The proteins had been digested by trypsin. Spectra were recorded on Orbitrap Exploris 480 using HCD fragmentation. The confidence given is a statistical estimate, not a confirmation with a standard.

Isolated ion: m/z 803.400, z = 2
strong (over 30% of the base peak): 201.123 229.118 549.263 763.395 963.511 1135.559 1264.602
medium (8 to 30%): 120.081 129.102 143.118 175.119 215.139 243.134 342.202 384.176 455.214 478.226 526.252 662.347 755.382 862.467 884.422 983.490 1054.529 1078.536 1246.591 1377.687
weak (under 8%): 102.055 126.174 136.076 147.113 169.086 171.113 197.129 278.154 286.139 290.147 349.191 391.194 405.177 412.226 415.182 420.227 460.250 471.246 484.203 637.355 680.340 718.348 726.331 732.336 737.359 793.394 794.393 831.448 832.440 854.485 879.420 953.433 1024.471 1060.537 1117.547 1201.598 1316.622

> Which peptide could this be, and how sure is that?
VEIEGDTVTLASTDR
Probability correct: 99%
Next best: none in contention

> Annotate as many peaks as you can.
102.055 -> imm E, 175.119 -> y1, 197.129 -> int(TL-H2O), 201.123 -> a2, 215.139 -> int(TL), 229.118 -> b2, 243.134 -> int(EI), 290.147 -> y2, 342.202 -> b3, 391.194 -> y3, 415.182 -> int(IEGD), 471.246 -> b4, 478.226 -> y4, 549.263 -> y5, 662.347 -> y6, 680.340 -> y13-H2O 2+, 726.331 -> b7-H2O, 763.395 -> y7, 794.393 -> prec-H2O 2+, 862.467 -> y8, 963.511 -> y9, 1060.537 -> y10-H2O, 1078.536 -> y10, 1117.547 -> y11-H2O, 1135.559 -> y11, 1246.591 -> y12-H2O, 1264.602 -> y12, 1377.687 -> y13

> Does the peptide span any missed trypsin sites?
There are none.

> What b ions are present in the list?
b2, b3 and b4.